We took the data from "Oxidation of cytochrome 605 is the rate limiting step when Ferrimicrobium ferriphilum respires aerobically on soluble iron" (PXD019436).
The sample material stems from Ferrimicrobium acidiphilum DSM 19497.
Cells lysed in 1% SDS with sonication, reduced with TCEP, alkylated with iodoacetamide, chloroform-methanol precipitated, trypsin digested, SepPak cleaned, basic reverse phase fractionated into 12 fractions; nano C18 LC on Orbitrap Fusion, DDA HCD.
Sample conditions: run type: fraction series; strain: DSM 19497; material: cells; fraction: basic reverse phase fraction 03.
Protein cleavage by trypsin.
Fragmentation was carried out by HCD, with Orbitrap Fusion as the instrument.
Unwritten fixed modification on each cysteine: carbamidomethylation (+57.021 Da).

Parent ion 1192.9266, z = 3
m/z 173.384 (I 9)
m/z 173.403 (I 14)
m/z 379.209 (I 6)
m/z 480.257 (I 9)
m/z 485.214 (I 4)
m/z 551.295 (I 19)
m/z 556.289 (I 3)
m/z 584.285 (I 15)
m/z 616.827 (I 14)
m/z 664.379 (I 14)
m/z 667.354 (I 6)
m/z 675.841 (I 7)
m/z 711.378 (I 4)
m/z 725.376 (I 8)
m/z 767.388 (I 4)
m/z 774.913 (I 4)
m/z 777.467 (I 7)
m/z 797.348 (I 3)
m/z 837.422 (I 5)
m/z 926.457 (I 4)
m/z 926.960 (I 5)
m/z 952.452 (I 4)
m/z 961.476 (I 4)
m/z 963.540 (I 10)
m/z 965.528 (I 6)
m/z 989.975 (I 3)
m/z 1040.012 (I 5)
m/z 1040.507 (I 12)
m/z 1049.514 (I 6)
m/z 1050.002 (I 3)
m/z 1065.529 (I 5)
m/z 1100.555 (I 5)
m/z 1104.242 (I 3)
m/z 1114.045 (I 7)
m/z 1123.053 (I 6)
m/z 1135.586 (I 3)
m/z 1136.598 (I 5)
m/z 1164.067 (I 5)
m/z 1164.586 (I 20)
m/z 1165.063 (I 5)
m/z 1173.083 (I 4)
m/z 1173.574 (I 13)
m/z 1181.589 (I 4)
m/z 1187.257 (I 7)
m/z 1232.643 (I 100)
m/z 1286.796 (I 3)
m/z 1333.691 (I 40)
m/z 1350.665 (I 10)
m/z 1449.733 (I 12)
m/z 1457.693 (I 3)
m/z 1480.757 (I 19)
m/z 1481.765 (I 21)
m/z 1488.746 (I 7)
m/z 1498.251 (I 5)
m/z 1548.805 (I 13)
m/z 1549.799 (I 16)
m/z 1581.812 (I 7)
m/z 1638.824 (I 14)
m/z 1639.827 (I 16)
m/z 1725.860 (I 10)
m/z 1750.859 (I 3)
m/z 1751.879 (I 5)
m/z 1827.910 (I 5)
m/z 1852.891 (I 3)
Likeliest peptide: SYPHVPGVDLVGEVVSDTSGTFTPGDWIIATGFR (prob. 99%)
Mods: none | Calculated monoisotopic mass: 3575.7573 Da | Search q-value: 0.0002 | Taxon: Ferrimicrobium acidiphilum | Precursor neutral mass: 3575.758 Da
Fragment annotation: {"y3": 379.209, "y4": 480.257, "y5": 551.295, "y6": 664.379, "y7": 777.467, "y8": 963.540, "y10": 1135.586, "y11": 1232.643, "y11++": 616.827, "y12": 1333.691, "y12++": 667.354, "y13": 1480.757, "y14": 1581.812, "y15": 1638.824, "y16": 1725.860, "y21++": 1114.045, "b4": 485.214, "b5": 584.285, "b8": 837.422, "b9": 952.452, "b10": 1065.529, "b11": 1164.586, "b13": 1350.665, "b13++": 675.841, "b14": 1449.733, "b14++": 725.376, "b15": 1548.805, "b15++": 774.913, "b17": 1750.859, "b18++": 926.457, "b23++": 1173.083, "y29-NH3++": 1488.746, "b21-H2O++": 1040.012, "b23-H2O++": 1164.067, "a5": 556.289, "p-NH3+++": 1187.257, "b18++ isotope": 926.960, "b21-H2O++ isotope": 1040.507, "y13 isotope": 1481.765, "b15 isotope": 1549.799, "y15 isotope": 1639.827}